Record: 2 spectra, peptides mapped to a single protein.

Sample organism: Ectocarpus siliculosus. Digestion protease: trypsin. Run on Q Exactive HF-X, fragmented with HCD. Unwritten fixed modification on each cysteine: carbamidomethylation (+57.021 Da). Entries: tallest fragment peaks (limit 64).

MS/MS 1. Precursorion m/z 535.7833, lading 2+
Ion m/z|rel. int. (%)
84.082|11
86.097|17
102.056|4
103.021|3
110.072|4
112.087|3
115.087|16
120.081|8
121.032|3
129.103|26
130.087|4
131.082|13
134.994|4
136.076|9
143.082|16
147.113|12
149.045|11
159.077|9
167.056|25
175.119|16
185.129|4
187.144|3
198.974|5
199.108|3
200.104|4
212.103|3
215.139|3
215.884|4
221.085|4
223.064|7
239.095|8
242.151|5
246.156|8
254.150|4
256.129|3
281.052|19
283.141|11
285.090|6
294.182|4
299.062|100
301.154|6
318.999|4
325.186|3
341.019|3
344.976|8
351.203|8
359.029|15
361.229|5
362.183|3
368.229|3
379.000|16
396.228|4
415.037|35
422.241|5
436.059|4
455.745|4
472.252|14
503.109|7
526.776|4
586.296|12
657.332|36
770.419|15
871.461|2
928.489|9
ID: AAGTIANPEAR (very strong, 99%)
Annotation:
ion	m/z
imm. L/I	86.097
imm. E	102.056
imm. R-NH3	112.087
a2	115.087
b2	143.082
y1	175.119
b3	200.104
y2	246.156
b4-H2O	283.141
b4	301.154
b5-H2O	396.228
y9-H2O 2+	455.745
y4	472.252
prec-H2O 2+	526.776
y5	586.296
y6	657.332
y7	770.419
y8	871.461
y9	928.489

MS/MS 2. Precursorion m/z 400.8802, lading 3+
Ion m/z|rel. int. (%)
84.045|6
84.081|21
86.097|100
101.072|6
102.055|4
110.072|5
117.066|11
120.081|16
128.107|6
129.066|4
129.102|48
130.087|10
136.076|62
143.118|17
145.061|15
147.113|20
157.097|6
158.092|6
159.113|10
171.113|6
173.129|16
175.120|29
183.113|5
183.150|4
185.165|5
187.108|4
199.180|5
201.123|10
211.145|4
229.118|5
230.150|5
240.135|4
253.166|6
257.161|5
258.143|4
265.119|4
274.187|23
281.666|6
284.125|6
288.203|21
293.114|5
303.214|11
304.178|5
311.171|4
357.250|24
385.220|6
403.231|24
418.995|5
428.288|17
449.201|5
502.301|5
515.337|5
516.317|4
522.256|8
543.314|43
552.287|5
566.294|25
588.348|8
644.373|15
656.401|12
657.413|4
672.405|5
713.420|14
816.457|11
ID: TKEYLYEVR (very strong, 99%)
Annotation:
ion	m/z
imm. E-H2O	84.045
imm. K-NH3	84.081
imm. L/I	86.097
imm. E	102.055
imm. Y	136.076
y1-NH3	158.092
y1	175.120
b2	230.150
y2-NH3	257.161
y2	274.187
y3-H2O	385.220
y3	403.231
b4	522.256
y4	566.294

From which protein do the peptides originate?
Elongation factor 3 (Esi_0003_0273, D7FW62).

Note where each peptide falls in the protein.
AAGTIANPEAR (293-303), TKEYLYEVR (818-826).

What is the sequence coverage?
Covered: 20 of 1048 residues = 2%.